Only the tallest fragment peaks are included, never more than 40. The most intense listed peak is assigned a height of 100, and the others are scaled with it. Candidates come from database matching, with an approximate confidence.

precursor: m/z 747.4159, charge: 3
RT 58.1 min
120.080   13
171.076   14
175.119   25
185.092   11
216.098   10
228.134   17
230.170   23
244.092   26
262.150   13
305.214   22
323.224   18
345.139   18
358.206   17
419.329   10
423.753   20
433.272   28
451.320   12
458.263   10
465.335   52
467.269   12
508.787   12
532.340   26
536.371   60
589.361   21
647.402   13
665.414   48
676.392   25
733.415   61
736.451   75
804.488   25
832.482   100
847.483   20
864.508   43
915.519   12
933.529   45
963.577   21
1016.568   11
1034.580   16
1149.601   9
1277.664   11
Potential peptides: not identified

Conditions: The sample was sourced from Homo sapiens. Digested with trypsin. Acquisition: HCD on Orbitrap Exploris 480.